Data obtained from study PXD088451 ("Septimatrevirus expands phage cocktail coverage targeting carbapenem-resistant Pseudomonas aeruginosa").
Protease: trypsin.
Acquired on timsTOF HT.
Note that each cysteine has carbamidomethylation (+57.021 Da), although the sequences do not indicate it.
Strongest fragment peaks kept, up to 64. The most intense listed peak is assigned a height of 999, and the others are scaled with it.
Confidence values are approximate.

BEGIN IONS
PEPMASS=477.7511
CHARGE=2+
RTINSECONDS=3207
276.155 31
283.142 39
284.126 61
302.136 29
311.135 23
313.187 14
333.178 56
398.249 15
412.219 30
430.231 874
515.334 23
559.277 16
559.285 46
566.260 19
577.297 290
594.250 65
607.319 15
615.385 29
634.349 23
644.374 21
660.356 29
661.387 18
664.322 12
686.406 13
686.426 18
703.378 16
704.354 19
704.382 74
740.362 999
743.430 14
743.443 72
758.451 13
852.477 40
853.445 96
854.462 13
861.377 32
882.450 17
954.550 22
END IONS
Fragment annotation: y(2) at 276.155, PGE internal at 284.126, y(3) at 333.178, y(4)-18 at 412.219, y(4) at 430.231, y(5)-18 at 559.285, y(5) at 577.297, y(6) at 740.362, y(7) at 853.445
Call: TLYFPGEK [0.99]
Modified residues: none
Molecular formula: C46H67N9O13
Neutral mass: 953.488 Da
Stretches of unproven order: E7-K8